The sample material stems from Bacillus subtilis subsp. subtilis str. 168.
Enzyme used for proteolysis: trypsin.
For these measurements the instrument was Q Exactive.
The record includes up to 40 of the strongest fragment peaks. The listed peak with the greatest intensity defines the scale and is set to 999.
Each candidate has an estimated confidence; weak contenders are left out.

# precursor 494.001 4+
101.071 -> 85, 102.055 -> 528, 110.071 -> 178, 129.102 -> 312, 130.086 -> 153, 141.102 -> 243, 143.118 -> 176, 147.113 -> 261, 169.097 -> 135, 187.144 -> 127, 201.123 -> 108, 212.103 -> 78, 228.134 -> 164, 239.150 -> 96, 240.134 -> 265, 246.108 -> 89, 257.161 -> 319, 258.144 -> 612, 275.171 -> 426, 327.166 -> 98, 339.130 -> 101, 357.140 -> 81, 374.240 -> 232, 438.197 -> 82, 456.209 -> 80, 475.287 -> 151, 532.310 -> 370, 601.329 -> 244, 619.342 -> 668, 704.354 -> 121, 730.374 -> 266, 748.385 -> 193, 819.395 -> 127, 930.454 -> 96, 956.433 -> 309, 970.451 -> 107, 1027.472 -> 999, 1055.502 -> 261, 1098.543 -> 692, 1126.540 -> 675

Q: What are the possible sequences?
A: APNGQHVHEGVVESGTVQK - 99%

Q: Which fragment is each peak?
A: {"147.113": "y1", "275.171": "y2", "374.240": "y3", "475.287": "y4", "532.310": "y5", "619.342": "y6", "748.385": "y7", "169.097": "b2", "704.354": "b7", "970.451": "b9", "1027.472": "b10", "1126.540": "b11", "129.102": "y1-H2O", "130.086": "y1-NH3", "257.161": "y2-H2O", "258.144": "y2-NH3", "601.329": "y6-H2O", "730.374": "y7-H2O", "141.102": "a2", "1098.543": "a11", "201.123": "int(TV)", "212.103": "int(PN)", "228.134": "int(VQ)", "246.108": "int(SGT)", "101.071": "imm Q", "102.055": "imm E", "110.071": "imm H"}

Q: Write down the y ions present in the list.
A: y1, y2, y3, y4, y5, y6 and y7.

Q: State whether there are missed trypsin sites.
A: There are none.

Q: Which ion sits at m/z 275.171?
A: Identity of m/z 275.171: y2 - the last 2 residues (QK), charge 1+.

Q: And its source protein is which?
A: Alanine--tRNA ligase (alaS, O34526), residues 528 to 546.